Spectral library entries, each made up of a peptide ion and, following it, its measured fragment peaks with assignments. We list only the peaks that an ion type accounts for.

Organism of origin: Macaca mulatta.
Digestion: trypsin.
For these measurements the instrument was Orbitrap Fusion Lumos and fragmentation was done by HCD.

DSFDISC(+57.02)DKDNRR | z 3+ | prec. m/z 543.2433
175.071=333 a2
175.118=85 y1
185.056=25 b2-H2O
203.066=177 b2
207.112=103 int. SF-CO
223.135=92 y3 2+
235.106=36 int. SF
263.102=67 int. FD
332.124=98 b3-H2O
344.696=143 y5 2+
350.135=51 b3
445.264=48 y3
465.164=62 b4
475.890=154 y11 3+
482.228=62 y7 2+
504.898=32 y12 3+
517.236=47 y8-NH3 2+
525.742=477 y8 2+
537.569=50 prec-NH3 3+
573.774=49 y9-NH3 2+
582.284=511 y9 2+
630.790=43 y10-H2O 2+
631.284=99 y10-NH3 2+
639.798=1000 y10 2+
688.383=39 y5
704.821=84 y11-NH3 2+
713.331=677 y11 2+
748.334=36 y12-NH3 2+
756.852=53 y12 2+
757.350=67 y12 2+ isotope
Chance of being right: 99%

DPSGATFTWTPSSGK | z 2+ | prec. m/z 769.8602
185.092=258 a2
204.132=78 y2
213.086=141 b2
282.109=110 b3-H2O
291.167=98 y3
300.120=141 b3
339.132=156 b4-H2O
357.142=116 b4
428.180=226 b5
475.252=1000 y5
511.214=96 b6-H2O
529.233=132 b6
576.301=274 y6
712.347=79 y14 2+
762.380=218 y7
863.428=287 y8
1010.493=270 y9
1111.546=286 y10
1182.585=130 y11
1239.599=256 y12
1326.615=144 y13
Chance of being right: 99%

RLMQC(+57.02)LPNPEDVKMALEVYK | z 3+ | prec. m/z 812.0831
310.175=220 y2
342.131=250 int. PED
401.235=105 b3
409.244=94 y3
529.287=108 b4
689.320=335 b5
711.368=184 y12 2+
711.870=231 y12 2+ isotope
802.408=768 b6
853.449=373 y7
981.538=230 y8
985.500=125 a8
1013.502=1000 b8
1354.616=495 b11
1421.731=200 y12
1422.735=297 y12 isotope
1453.681=197 b12
Chance of being right: 99%